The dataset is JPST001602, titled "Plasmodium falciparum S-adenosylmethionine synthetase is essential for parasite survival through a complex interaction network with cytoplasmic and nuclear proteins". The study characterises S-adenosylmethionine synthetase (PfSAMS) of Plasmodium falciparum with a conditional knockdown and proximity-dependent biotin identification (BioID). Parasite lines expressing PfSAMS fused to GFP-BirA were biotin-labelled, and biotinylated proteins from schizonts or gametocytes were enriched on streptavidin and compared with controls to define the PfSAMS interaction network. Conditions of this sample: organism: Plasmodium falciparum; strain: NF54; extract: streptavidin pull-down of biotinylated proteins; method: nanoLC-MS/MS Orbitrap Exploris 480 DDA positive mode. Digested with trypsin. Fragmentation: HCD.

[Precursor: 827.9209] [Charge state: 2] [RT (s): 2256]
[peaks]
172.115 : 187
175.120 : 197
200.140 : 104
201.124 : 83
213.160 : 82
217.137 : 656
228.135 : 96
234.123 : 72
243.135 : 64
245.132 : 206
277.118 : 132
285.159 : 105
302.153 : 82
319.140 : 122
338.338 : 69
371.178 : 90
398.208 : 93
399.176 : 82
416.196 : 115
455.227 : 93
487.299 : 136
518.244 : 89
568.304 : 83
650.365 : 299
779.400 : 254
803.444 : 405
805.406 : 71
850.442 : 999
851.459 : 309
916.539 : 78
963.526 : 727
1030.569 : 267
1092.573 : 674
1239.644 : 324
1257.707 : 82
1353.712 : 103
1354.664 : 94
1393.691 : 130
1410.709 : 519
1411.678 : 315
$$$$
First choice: MLGNFEIAEYALQR, 99%
PTMs: none
Monoisotopic mass: 1653.8185 Da
Precursor mass error: +5.3 ppm
Matched intensity: 67%
Cleavages seen: 10 of 13
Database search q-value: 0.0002
Specificity: one end was not made by the enzyme
Annotated peaks:
  850.442 y7
  963.526 y8
  1092.573 y9
  217.137 a2
  1410.709 y12
  1239.644 y10
  650.365 y5
  779.400 y6
  245.132 b2
  175.120 y1
  487.299 y4
  277.118 int(FE)
  1393.691 y12-NH3
  319.140 int(GNF)
  416.196 b4
  302.153 b3
  399.176 b4-NH3
  805.406 b7
  243.135 int(EI)